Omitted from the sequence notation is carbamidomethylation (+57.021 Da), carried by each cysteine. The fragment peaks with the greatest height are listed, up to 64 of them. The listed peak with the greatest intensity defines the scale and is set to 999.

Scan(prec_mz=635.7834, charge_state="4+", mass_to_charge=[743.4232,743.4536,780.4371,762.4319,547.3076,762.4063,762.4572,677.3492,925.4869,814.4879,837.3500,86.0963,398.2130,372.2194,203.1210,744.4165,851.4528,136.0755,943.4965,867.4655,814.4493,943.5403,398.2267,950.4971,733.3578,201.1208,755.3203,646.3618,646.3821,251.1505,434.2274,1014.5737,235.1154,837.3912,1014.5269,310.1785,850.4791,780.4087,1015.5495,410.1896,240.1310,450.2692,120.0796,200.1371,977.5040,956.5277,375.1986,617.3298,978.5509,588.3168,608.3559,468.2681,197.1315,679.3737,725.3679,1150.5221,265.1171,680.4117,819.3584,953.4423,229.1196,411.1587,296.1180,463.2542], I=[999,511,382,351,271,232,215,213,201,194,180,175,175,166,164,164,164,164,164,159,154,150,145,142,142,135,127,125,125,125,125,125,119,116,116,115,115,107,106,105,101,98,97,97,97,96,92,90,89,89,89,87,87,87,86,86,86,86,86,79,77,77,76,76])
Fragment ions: 375.1986 -> y3, 588.3168 -> y5, 725.3679 -> y6, 1150.5221 -> y9, 755.3203 -> y12 2+, 229.1196 -> b2, 201.1208 -> a2, 86.0963 -> immonium L/I, 120.0796 -> immonium F, 136.0755 -> immonium Y
Rank 1: DLSIEEQSECAQDFYHNVAER, fairly high
Modified residues: only the fixed ones
Monoisotopic mass: 2539.0921 Da
Mass error: +4.9 ppm
Explained intensity: 11%
Backbone bonds with an ion: 6 of 20
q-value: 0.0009
Protein: Rab5 GDP/GTP exchange factor (RABGEF1, Q9UJ41)
Residues: 172-192
Order not fixed by the main ion series: D1-L2, S3-E9, C10-Q12, D13-Y15, N17-V18, A19-R21

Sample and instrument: Organism(s): Homo sapiens. The sample was digested using trypsin. Tandem mass spectra were obtained on TripleTOF 5600.